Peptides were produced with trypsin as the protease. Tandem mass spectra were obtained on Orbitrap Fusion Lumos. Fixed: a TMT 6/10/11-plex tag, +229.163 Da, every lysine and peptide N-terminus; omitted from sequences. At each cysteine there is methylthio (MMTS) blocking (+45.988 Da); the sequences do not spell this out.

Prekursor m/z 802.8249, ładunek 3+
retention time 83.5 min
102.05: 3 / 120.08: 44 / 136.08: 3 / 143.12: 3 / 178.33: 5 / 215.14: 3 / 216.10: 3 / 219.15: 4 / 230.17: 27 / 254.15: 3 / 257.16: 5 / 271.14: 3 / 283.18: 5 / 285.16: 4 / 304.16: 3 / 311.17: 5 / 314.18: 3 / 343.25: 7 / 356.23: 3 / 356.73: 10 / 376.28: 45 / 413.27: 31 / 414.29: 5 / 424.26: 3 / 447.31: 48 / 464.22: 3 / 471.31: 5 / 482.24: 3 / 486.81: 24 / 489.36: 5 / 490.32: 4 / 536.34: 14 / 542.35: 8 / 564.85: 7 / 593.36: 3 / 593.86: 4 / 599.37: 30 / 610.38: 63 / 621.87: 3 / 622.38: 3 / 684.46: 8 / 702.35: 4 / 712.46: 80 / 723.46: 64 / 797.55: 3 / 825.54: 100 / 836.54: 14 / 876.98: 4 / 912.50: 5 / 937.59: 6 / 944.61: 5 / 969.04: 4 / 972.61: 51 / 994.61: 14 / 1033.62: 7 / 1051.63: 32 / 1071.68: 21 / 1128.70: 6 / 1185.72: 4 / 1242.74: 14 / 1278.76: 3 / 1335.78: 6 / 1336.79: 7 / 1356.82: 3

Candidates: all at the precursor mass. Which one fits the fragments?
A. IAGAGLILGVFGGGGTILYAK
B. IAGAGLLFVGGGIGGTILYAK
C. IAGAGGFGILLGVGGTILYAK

Choice B, IAGAGLLFVGGGIGGTILYAK. The counts of b and y ions that match are 15 for A, 22 for B and 13 for C.

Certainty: very strong
Annotation: imm. F (120.08) | imm. Y (136.08) | internal TI (215.14) | internal GGT (216.10) | cleaved tag (230.17) | internal VGGG (271.14) | internal GGGI (285.16) | internal FVG (304.16) | b1 (343.25) | y1 (376.28) | b2 (414.29) | y2 (447.31) | b3 (471.31) | b4 (542.35) | b5 (599.37) | y3 (610.38) | a6 (684.46) | b6 (712.46) | y4 (723.46) | a7 (797.55) | b7 (825.54) | y5 (836.54) | y6 (937.59) | a8 (944.61) | b8 (972.61) | y7 (994.61) | y8-18 (1033.62) | y8 (1051.63) | b9 (1071.68) | b10 (1128.70) | b11 (1185.72) | b12 (1242.74) | y11 (1278.76) | y12 (1335.78) | y12 M+1 (1336.79)